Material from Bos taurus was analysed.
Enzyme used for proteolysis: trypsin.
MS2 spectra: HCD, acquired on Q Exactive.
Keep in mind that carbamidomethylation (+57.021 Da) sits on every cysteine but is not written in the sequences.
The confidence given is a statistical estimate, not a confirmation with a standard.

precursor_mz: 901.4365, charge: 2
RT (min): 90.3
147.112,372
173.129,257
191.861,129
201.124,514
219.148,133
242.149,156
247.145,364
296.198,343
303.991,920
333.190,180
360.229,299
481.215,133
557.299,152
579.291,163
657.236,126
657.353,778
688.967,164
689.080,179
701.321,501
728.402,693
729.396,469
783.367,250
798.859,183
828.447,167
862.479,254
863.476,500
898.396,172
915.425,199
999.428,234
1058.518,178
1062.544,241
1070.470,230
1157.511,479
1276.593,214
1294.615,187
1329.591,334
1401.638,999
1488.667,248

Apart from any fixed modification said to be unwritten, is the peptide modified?
No modifications to list.

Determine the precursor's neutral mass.
From (m/z − 1.00728) × 2 we get 1800.858 Da.

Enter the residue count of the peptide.
Its length is 16 residues.

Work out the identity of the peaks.
147.11 y1 +K; 333.19 y2 +W; 783.37 y6; 898.40 y7 +D; 1070.47 y9 +AT; 1157.51 y10 +S; 1401.64 y12 +PF; 701.32 y12++; 1488.67 y13 +S; 201.12 b2 +IS; 296.20 b3-H2O; 173.13 a2

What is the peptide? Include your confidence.
ISLSPFSATDSAYEWK (very high)

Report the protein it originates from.
Endoribonuclease Dicer (DICER1, Q6TUI4), residues 1468 to 1483.

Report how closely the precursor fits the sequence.
The error is +0.8 ppm, given a calculated m/z of 901.4358.